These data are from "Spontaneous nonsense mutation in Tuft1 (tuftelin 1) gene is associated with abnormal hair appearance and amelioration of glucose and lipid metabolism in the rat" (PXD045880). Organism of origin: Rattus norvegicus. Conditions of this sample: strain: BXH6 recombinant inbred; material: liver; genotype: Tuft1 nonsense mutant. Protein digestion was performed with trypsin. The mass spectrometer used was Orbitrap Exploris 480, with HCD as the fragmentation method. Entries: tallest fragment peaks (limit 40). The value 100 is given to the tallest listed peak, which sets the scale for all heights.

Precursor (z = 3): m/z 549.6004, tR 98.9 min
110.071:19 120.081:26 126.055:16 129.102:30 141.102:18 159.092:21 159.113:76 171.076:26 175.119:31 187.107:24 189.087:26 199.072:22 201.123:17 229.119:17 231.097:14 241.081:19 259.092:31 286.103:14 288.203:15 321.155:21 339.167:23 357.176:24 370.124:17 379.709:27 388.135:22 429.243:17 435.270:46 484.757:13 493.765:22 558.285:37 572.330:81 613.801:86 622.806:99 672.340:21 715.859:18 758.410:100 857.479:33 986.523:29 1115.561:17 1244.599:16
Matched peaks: [(175.119, "y1"), (288.203, "y2"), (435.270, "y3"), (572.330, "y4"), (758.410, "y5"), (379.709, "y5^2"), (857.479, "y6"), (429.243, "y6^2"), (986.523, "y7"), (493.765, "y7^2"), (1115.561, "y8"), (558.285, "y8^2"), (1244.599, "y9"), (622.806, "y9^2"), (672.340, "y10^2"), (715.859, "y11^2"), (484.757, "y7-H2O^2"), (613.801, "y9-H2O^2"), (199.072, "b2-H2O"), (286.103, "b3-H2O"), (189.087, "a2"), (159.113, "internal SV-CO"), (187.107, "internal SV"), (201.123, "internal VE-CO"), (229.119, "internal VE"), (231.097, "internal EE-CO"), (241.081, "internal EE-H2O"), (259.092, "internal EE"), (370.124, "internal EEE-H2O"), (388.135, "internal EEE"), (110.071, "imm. H"), (120.081, "imm. F"), (159.092, "imm. W")]
Suggested sequence: ESSVEEEVWHFLR
Assignment confidence: 99%
Modified residues: none | Calculated mass: 1645.7736 Da | Intensity explained: 87% | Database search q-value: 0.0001 | Order not shown by the fragments: E1-S2